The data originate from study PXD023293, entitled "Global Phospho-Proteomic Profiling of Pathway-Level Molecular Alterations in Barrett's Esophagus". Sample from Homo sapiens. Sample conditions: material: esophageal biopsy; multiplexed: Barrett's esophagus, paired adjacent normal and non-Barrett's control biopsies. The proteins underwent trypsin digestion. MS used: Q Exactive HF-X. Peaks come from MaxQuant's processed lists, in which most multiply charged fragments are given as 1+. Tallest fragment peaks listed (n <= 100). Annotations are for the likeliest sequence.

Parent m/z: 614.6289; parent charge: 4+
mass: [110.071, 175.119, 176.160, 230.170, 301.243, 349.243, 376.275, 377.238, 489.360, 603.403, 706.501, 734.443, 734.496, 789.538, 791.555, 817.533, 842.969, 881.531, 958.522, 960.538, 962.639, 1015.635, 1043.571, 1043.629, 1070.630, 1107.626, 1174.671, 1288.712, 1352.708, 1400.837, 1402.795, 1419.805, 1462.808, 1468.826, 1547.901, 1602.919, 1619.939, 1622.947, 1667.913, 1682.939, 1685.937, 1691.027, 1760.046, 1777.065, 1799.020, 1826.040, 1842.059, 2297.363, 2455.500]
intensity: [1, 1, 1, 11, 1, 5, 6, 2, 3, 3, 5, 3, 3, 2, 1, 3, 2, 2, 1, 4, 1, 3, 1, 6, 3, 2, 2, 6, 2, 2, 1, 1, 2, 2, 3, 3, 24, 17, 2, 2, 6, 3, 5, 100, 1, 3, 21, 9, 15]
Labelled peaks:
* 376.275 = y1
* 962.639 = y4
* 377.238 = b1
* 349.243 = a1
* 2455.500 = precursor
* 230.170 = tag ion
Candidates, best first:
1. [TMT6plex]-FTVTLETK[TMT6plex]DK[TMT6plex]TQK[TMT6plex]	very likely, 90%
Mods: a TMT 6/10/11-plex tag on the N-terminus, a TMT 6/10/11-plex tag on K8, a TMT 6/10/11-plex tag on K10 and a TMT 6/10/11-plex tag on K13; Monoisotopic mass: 2454.4869 Da; Matched intensity: 13%; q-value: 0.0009; Species: Homo sapiens; Observed mass: 2454.486 Da; Residues the ladder does not order: T2-D9, K10-Q12